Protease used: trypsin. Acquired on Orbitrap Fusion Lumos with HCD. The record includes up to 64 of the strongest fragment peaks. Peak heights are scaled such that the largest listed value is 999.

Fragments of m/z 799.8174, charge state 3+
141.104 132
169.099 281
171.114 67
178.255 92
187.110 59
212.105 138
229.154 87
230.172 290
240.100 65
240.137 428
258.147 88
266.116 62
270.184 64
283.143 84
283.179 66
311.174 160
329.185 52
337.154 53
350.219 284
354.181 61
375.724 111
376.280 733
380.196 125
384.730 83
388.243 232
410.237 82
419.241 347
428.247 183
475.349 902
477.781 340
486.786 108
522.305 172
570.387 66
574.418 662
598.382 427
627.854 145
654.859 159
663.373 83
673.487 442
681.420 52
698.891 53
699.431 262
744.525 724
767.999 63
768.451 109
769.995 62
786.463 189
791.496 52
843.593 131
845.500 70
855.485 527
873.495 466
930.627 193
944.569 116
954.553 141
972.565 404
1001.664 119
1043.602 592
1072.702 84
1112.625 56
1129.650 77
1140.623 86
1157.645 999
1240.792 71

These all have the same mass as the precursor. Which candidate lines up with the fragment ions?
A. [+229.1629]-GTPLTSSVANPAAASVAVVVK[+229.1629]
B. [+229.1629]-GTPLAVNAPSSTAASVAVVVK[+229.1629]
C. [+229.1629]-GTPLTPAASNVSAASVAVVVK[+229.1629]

A. Matches (b and y ions) = 18 for A, 11 for B and 12 for C.

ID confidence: 99%
Matched peaks: int(PA-CO) = 141.10 | int(PA) = 169.10 | int(VA) = 171.11 | int(SV) = 187.11 | int(NP) = 212.11 | cleaved tag = 230.17 | int(PAA) = 240.14 | int(SVA) = 258.15 | int(VAV) = 270.18 | int(ANP) = 283.14 | int(PAAA) = 311.17 | int(AASV) = 329.19 | int(ANPA) = 354.18 | y1 = 376.28 | b2 = 388.24 | y2 = 475.35 | a4 = 570.39 | y3 = 574.42 | b4 = 598.38 | y4 = 673.49 | b5-H2O = 681.42 | b5 = 699.43 | y5 = 744.53 | b6-H2O = 768.45 | b6 = 786.46 | y6 = 843.59 | a7 = 845.50 | b7-H2O = 855.49 | b7 = 873.50 | y7 = 930.63 | a8 = 944.57 | b8-H2O = 954.55 | b8 = 972.57 | y8 = 1001.66 | b9 = 1043.60 | y9 = 1072.70 | a10 = 1129.65 | b10-NH3 = 1140.62 | b10 = 1157.65 | y11 = 1240.79